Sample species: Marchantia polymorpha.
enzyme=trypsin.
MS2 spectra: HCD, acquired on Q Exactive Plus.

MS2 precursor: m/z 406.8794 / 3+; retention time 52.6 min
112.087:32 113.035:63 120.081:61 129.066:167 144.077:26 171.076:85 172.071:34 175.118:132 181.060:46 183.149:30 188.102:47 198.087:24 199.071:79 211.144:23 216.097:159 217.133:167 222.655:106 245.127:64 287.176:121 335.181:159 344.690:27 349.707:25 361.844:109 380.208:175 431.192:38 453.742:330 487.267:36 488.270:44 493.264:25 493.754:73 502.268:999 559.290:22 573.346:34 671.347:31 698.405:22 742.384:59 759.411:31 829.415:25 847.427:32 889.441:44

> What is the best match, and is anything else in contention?
TNPFADELRR 0.99

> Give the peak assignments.
175.118: y1, 222.655: y3++, 573.346: y4, 287.176: y4++, 344.690: y5++, 759.411: y6, 380.208: y6++, 453.742: y7++, 502.268: y8++, 335.181: y8+++, 559.290: y9++, 216.097: b2, 671.347: y5-NH3, 742.384: y6-NH3, 493.264: y8-H2O++, 493.754: y8-NH3++, 198.087: b2-H2O, 199.071: b2-NH3, 188.102: a2, 217.133: internal PF-CO, 245.127: internal PF, 431.192: internal PFAD, 112.087: imm R-NH3, 120.081: imm F